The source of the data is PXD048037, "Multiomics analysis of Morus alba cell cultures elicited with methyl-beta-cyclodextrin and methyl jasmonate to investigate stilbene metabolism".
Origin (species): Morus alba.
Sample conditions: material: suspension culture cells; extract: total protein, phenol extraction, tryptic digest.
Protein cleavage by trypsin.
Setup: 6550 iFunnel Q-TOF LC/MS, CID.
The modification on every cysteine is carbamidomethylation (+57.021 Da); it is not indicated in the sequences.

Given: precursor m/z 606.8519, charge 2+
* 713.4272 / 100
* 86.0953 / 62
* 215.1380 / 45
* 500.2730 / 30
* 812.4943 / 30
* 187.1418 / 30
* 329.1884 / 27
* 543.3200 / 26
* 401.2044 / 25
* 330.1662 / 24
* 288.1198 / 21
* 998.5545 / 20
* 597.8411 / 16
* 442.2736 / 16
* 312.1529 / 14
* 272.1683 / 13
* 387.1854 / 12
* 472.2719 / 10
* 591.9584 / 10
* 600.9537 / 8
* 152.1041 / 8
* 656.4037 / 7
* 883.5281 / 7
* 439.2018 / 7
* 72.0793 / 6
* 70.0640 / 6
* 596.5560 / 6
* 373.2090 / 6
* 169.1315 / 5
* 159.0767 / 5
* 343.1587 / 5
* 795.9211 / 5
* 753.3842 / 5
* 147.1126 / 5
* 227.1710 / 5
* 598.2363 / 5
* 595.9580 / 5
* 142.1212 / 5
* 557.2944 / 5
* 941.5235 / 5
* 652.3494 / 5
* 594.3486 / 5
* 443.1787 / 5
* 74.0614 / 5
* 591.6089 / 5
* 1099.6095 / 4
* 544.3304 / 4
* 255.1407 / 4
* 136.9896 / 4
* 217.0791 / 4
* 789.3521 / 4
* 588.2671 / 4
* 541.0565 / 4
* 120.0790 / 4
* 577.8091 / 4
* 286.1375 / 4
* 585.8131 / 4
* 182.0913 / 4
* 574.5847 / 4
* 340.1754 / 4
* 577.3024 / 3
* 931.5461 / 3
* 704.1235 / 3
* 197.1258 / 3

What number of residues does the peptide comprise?
Its length is 12 residues.

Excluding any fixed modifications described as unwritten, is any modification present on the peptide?
No modification to report.

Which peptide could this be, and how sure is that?
LTDAVGLTLGPR, probability 0.99

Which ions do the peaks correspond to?
70.0640 immonium P; 72.0793 immonium V; 86.0953 immonium L/I; 187.1418 a2; 197.1258 b2-H2O; 215.1380 b2; 217.0791 internal-TD; 255.1407 y2-NH3; 272.1683 y2; 286.1375 internal-DAV; 288.1198 internal-TDA; 312.1529 b3-H2O; 329.1884 y3; 330.1662 b3; 343.1587 internal-DAVG; 373.2090 a4; 387.1854 internal-TDAV; 401.2044 b4; 442.2736 y4; 472.2719 a5; 500.2730 b5; 543.3200 y5; 557.2944 b6; 597.8411 precursor-H2O²⁺; 656.4037 y6; 713.4272 y7; 812.4943 y8; 883.5281 y9; 941.5235 b10; 998.5545 y10; 1099.6095 y11

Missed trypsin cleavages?
The peptide contains none.

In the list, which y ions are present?
y2, y3, y4, y5, y6, y7, y8, y9, y10 and y11.